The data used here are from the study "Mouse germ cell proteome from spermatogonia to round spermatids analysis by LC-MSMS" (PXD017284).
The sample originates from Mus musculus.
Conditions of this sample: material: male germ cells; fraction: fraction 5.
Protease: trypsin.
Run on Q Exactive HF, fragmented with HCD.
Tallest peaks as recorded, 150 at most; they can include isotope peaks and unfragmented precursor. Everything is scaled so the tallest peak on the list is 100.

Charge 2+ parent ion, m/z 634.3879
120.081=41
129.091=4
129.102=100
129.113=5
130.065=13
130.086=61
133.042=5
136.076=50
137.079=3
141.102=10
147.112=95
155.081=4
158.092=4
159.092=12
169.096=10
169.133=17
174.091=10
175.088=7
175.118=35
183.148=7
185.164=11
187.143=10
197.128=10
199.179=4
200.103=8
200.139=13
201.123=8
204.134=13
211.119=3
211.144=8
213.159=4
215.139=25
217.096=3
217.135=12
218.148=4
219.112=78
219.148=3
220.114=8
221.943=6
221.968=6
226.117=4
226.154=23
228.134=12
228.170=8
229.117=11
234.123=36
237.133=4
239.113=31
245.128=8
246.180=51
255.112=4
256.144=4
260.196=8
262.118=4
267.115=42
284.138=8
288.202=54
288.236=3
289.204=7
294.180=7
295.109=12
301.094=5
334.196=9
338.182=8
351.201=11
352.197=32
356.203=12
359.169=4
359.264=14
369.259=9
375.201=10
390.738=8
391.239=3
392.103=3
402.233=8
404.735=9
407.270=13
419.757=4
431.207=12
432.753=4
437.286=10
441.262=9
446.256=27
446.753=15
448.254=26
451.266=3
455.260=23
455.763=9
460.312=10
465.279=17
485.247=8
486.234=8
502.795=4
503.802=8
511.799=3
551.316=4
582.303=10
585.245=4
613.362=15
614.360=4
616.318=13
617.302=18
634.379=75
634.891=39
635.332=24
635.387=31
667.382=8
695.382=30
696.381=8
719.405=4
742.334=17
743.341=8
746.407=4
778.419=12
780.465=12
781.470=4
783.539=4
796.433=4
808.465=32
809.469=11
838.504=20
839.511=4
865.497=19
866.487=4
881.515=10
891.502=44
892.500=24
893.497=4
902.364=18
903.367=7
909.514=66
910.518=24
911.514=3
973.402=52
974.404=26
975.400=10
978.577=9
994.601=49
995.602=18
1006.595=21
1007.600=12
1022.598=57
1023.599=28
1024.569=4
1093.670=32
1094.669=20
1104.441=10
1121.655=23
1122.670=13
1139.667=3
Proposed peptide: AQREPLLTLVK, firm
Chemical formula: C57H102N16O16
Calculated monoisotopic mass: 1266.7660 Da
Cleavages seen: 9 of 10
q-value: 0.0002
Order not fixed by the main ion series: A1-Q2
Annotation:
129.102  y1-H2O
129.113  imm. R
130.086  y1-NH3
147.112  y1
200.103  b2
228.170  y2-H2O
246.180  y2
356.203  b3
359.264  y3
404.735  b7 2+
446.256  b8-H2O 2+
446.753  b8-H2O 2+ M+1
455.260  b8 2+
455.763  b8 2+ M+1
460.312  y4
485.247  b4
502.795  b9-H2O 2+
511.799  b9 2+
582.303  b5
667.382  a6
695.382  b6
696.381  b6 M+1
783.539  y7
808.465  b7
809.469  b7 M+1
881.515  a8
891.502  b8-H2O
892.500  b8-H2O M+1
893.497  b8-H2O M+2
909.514  b8
910.518  b8 M+1
911.514  b8 M+2
994.601  a9
995.602  a9 M+1
1022.598  b9
1023.599  b9 M+1
1093.670  a10
1094.669  a10 M+1
1121.655  b10